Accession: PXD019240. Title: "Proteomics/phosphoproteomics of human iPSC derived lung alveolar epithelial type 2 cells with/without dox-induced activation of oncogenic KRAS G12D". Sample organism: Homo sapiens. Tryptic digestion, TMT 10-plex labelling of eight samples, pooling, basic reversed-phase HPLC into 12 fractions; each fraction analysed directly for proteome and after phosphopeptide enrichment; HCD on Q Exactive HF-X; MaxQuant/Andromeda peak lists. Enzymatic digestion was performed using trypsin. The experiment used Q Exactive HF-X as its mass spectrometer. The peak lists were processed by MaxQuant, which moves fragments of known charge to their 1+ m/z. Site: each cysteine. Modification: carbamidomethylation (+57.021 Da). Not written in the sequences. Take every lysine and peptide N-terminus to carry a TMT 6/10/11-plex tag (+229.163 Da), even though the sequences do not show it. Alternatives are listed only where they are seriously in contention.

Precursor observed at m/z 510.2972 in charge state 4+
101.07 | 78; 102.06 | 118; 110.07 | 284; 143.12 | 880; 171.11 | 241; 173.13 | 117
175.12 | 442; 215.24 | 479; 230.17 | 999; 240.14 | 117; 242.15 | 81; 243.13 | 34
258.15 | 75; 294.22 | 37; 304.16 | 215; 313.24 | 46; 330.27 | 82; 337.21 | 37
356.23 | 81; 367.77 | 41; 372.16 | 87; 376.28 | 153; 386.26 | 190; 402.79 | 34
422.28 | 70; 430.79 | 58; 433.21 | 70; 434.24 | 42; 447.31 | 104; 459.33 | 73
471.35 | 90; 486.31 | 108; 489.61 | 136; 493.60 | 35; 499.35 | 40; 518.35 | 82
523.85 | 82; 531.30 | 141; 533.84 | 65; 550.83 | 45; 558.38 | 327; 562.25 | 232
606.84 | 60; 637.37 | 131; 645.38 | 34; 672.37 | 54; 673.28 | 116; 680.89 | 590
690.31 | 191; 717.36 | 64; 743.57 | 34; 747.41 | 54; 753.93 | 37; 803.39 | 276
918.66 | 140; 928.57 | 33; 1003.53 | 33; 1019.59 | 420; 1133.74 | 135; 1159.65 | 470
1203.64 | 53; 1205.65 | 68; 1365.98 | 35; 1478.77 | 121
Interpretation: TAEADTSSELAKK
How sure: 0.90
Mods: only the fixed ones
Molecular formula: C79[13C]12H155N18[15N]3O30
Calculated mass: 2037.1562 Da
Precursor error: +1.7 ppm
Explained intensity: 22%
Source protein: Histone-lysine N-methyltransferase SETD2 (SETD2, Q9BYW2)
Precursor neutral mass: 2037.160 Da
Peak annotations:
* 230.17 = cleaved tag
* 1019.59 = p++
* 376.28 = y1
* 531.30 = b3
* 1133.74 = y6
* 102.06 = imm E
* 523.85 = y5++
* 459.33 = y4++
* 717.36 = b5
* 402.79 = y3++